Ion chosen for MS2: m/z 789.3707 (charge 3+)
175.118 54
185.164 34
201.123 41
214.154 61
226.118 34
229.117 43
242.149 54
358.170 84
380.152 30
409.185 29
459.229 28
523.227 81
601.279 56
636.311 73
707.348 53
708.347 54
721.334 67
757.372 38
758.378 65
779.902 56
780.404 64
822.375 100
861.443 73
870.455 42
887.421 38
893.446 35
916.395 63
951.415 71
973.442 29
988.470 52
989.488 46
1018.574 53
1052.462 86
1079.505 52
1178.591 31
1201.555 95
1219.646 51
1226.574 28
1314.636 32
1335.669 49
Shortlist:
* LDGDDKLLTDDITEDALNSM(ox)R | confident
Mods: oxidation on M20
Formula: C96H160N26O41S
Monoisotopic mass: 2365.0955 Da
Explained intensity: 53%
Backbone bonds with an ion: 12 of 20
Observed mass: 2365.090 Da
Identified fragments:
y7	822.38
b11	1201.56
y9	1052.46
y4	523.23
y5	636.31
y8	951.42
y7-CH4SO	758.38
b11 2+	601.28
b13 2+	708.35
y1	175.12
y6	707.35
y9-CH4SO	988.47
b2	229.12
b8	870.46
a2	201.12
y8-CH4SO	887.42
b7	757.37
b12	1314.64
y3	409.19
y4-CH4SO	459.23

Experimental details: Sample conditions: organism: Synechococcus; treatment: cyanophage infection. Digestion enzyme: trypsin. The peptide ions were fragmented by HCD; the mass spectrometer was Q Exactive.